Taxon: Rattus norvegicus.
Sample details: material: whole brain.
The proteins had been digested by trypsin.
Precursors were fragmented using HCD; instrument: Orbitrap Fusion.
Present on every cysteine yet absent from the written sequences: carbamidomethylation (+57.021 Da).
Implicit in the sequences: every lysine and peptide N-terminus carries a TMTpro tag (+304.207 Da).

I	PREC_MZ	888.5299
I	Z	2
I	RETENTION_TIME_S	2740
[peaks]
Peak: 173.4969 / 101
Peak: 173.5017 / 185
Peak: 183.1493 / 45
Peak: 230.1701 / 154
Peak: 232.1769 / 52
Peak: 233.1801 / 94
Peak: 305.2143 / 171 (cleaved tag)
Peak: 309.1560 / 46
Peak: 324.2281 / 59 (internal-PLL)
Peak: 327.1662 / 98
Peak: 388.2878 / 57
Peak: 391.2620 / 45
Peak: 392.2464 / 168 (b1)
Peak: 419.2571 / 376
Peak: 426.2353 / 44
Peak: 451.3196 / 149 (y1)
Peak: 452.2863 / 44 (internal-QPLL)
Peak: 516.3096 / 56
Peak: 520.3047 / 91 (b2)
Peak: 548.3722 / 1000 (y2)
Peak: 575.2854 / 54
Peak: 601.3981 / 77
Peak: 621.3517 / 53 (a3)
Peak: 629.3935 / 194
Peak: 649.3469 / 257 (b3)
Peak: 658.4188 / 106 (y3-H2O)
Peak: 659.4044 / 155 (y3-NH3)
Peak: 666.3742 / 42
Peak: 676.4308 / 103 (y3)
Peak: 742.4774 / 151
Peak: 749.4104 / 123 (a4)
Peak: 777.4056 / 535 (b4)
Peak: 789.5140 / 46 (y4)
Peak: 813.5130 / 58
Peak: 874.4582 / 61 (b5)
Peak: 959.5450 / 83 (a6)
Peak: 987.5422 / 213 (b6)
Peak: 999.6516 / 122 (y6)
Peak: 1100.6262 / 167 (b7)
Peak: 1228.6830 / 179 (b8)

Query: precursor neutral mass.
1775.045 Da, i.e. (m/z − 1.00728) × 2.

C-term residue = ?
K (lysine).

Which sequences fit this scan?
SQEQPLLQPK (99%)

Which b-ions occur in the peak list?
b1, b2, b3, b4, b5, b6, b7 and b8.

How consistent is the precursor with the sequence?
The error is +0.8 ppm relative to the theoretical m/z of 888.5292.